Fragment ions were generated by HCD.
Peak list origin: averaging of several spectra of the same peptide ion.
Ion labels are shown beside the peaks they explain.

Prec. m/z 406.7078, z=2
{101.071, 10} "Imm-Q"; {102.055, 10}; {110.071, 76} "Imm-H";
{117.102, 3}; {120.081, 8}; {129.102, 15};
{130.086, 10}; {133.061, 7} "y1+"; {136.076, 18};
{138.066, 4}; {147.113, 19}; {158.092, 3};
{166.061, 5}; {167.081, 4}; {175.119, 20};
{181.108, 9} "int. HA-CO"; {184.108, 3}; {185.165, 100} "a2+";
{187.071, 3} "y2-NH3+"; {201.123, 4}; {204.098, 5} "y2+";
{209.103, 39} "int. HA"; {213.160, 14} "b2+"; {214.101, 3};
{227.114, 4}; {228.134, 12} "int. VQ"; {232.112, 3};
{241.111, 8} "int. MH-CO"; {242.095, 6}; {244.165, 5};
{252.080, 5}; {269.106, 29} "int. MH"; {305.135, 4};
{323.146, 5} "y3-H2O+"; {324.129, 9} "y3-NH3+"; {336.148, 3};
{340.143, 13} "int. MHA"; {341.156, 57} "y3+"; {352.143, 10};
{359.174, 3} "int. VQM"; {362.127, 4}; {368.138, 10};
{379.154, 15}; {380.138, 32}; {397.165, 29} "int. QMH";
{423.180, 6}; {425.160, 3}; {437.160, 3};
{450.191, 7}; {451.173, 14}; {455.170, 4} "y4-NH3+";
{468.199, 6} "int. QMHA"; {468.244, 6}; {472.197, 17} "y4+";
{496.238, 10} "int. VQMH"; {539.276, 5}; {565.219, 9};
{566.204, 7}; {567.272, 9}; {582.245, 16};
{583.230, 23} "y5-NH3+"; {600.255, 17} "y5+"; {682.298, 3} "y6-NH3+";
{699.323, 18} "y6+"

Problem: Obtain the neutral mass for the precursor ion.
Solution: Mass (neutral) 811.401 Da, computed as (m/z − 1.00728) × 2.

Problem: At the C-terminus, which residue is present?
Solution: N, asparagine.

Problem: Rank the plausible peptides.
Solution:
#1 IVQMHAN (very high, 99%)

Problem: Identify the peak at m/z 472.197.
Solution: You are looking at y4+ at m/z 472.197, which corresponds to the last 4 residues (MHAN), charge 1+.

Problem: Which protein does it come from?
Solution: Elongation factor G (fusA, P0A6M8), residues 363 to 369.

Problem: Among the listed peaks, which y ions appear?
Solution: y1, y2, y3, y4, y5 and y6.